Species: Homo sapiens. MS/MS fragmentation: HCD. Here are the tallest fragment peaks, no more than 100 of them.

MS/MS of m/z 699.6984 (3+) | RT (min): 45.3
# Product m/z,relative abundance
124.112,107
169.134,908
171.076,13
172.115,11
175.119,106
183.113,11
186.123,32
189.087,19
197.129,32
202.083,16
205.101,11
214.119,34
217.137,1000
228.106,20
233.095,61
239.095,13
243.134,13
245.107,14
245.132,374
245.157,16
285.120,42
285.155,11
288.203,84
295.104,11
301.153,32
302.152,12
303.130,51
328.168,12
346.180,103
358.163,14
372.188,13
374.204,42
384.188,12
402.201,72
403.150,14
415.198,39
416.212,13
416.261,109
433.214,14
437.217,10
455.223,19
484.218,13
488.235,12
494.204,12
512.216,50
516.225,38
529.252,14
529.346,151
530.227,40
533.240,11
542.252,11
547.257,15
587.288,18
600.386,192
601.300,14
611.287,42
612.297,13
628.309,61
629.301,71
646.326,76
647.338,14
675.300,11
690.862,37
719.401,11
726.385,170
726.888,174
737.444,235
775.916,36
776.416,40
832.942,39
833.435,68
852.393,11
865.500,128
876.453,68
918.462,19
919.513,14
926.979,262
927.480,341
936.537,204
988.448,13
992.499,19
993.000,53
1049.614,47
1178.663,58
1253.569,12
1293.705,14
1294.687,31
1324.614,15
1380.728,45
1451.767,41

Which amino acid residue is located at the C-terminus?
Arginine [R].

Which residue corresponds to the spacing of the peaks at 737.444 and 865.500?
The gap is 128.056, which matches glutamine (Q), residue mass 128.059.

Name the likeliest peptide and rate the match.
  IMTSNVASDEIAQHALQLR	99%

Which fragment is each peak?
217.14: a2, 245.13: b2, 927.48: y17²⁺+i, 926.98: y17²⁺, 737.44: y6, 936.54: y8, 600.39: y5, 726.89: y13²⁺+i, 726.39: y13²⁺, 529.35: y4, 865.50: y7, 416.26: y3, 175.12: y1, 346.18: b3, 288.20: y2, 646.33: b6, 402.20: internal-TSNV, 629.30: b6-NH3, 876.45: y16²⁺, 628.31: b6-H2O, 233.10: internal-MT, 1178.66: y10, 303.13: internal-TSN, 1049.61: y9, 1380.73: y12, 285.12: internal-TSN-H2O, 1451.77: y13, 530.23: b5-NH3, 776.42: y14²⁺+i, 832.94: y15²⁺, 415.20: b4-H2O, 690.86: y12²⁺, 775.92: y14²⁺, 214.12: internal-NV, 301.15: internal-SNV, 186.12: internal-NV-CO, 189.09: internal-TS, 918.46: y17-NH3²⁺, 992.50: y18²⁺, 202.08: internal-SN, 547.26: b5, 433.21: b4, 358.16: internal-DEI, 529.25: b5-H2O, 919.51: y8-NH3, 647.34: y11²⁺, 1293.71: y11, 171.08: internal-TS-H2O, 243.13: internal-EI, 372.19: internal-SNVA, 328.17: b3-H2O, 285.16: internal-NVA, 205.10: internal-MT-CO